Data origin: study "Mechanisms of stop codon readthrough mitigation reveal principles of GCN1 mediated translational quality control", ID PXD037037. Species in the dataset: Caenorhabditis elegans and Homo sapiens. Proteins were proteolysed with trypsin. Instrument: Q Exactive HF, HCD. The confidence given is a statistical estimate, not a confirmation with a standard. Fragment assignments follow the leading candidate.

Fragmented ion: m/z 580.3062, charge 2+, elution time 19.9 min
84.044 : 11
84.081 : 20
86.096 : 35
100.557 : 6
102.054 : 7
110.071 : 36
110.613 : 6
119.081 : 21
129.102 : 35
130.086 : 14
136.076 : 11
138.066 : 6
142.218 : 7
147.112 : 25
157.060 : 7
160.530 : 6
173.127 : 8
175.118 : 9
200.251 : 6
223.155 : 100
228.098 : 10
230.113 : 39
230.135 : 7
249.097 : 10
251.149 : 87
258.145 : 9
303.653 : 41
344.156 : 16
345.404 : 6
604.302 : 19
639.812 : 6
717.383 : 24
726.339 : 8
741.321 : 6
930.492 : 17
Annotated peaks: E-H2O immonium (84.044), L/I immonium (86.096), E immonium (102.054), y1 (175.118), b2 (230.113), b3 (344.156), y5 (604.302), y6 (717.383), y8 (930.492)
Suggested sequence: TQNVLGEK[+58.0055]GR
Reliability: 70%
Runners-up: n/a
Measured neutral mass: 1158.598 Da